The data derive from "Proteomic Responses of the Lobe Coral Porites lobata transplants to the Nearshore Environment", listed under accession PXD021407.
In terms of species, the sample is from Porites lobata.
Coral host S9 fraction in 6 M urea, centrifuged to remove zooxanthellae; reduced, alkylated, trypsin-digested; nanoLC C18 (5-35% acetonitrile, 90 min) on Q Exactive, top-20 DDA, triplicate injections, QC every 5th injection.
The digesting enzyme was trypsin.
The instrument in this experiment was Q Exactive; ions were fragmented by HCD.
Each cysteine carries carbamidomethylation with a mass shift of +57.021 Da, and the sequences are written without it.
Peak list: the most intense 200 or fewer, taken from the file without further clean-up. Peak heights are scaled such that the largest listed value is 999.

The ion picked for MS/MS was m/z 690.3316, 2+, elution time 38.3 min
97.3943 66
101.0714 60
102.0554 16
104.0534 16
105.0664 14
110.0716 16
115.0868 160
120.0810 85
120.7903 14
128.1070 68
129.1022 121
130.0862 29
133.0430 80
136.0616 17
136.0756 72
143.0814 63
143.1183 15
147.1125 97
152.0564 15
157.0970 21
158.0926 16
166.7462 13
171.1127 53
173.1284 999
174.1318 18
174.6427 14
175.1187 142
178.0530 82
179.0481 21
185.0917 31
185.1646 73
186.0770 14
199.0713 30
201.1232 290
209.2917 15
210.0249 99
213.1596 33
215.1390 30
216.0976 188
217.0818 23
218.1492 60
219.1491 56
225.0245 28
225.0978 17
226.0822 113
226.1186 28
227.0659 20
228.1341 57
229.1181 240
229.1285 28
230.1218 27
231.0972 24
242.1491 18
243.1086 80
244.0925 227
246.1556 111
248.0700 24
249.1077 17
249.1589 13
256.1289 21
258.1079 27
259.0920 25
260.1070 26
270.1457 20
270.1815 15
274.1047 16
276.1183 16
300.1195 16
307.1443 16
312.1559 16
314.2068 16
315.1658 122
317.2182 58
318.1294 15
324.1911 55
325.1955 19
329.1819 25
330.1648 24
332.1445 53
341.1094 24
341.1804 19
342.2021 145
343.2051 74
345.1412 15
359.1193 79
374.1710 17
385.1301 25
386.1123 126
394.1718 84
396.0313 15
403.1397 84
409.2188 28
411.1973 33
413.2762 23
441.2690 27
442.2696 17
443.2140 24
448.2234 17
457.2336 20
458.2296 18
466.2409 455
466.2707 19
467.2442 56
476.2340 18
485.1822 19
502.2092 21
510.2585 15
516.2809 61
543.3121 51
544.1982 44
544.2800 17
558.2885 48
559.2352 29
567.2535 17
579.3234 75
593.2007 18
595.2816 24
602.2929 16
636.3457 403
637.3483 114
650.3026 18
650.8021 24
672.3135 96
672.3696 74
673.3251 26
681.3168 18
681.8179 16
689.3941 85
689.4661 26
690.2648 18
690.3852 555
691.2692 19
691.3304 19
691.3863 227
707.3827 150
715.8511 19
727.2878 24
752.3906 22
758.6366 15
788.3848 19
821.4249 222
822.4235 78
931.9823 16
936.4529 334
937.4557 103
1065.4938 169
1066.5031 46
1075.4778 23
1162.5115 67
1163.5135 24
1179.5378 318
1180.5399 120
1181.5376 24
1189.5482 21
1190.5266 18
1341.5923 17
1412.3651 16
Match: SINEDNAGIGYAR
P(correct): 99%
Mods: none
Chemical formula: C57H90N18O22
Calculated monoisotopic mass: 1378.6477 Da
Bond coverage: 11 of 12
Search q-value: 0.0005
Observed mass: 1378.649 Da
Identified fragments:
102.0554	immonium E
136.0756	immonium Y
143.1183	internal-GI-CO
158.0926	y1-NH3
171.1127	internal-GI
173.1284	a2
174.1318	a2 13C
175.1187	y1
201.1232	b2
216.0976	internal-NE-CO
226.0822	internal-NE-H2O
228.1341	internal-IN
229.1285	y2-NH3
242.1491	internal-AGI
243.1086	internal-NAG
244.0925	internal-NE
246.1556	y2
315.1658	b3
341.1094	internal-NED-H2O
359.1193	internal-NED
409.2188	y3
466.2409	y4
467.2442	y4 13C
559.2352	b5
579.3234	y5
636.3457	y6
637.3483	y6 13C
707.3827	y7
727.2878	b7-NH3
821.4249	y8
822.4235	y8 13C
936.4529	y9
937.4557	y9 13C
1065.4938	y10
1066.5031	y10 13C
1162.5115	y11-NH3
1163.5135	y11-NH3 13C
1179.5378	y11
1180.5399	y11 13C
1181.5376	y11 13C2